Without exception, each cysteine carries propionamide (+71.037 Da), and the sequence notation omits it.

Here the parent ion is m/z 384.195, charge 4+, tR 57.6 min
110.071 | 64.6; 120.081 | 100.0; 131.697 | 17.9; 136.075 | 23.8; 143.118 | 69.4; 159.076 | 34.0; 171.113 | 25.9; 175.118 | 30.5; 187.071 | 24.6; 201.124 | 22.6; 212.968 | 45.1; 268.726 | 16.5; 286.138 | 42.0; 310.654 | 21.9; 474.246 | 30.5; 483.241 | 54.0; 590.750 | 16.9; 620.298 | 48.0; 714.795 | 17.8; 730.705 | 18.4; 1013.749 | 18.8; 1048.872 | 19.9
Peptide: AVDAVMDLVHHGNR (highly likely, 90%)
Mods: none
Share of listed intensity explained: 58%
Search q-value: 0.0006
Protein: Cysteine--tRNA ligase, mitochondrial (CARS2, Q2KIF8)
Neutral mass: 1532.751 Da
Residues the ladder does not order: A1-V2, A4-M6, D7-V9, H11-N13
Ions assigned:
| m/z | ion |
|---|---|
| 175.118 | y1 |
| 483.241 | y4 |
| 620.298 | y5 |
| 310.654 | y5 2+ |
| 474.246 | y8 2+ |
| 171.113 | b2 |
| 286.138 | b3 |
| 143.118 | a2 |
| 159.076 | int(DA-CO) |
| 187.071 | int(DA) |
| 110.071 | H immonium |

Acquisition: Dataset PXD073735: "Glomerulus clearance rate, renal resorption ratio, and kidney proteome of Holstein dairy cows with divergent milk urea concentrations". Species sampled: Bos taurus. Sample conditions: strain: German Holstein; material: kidney cortex and medulla; medium: total mixed ration, 15% crude protein. Protein cleavage by trypsin. Note that the instrument was Q Exactive HF.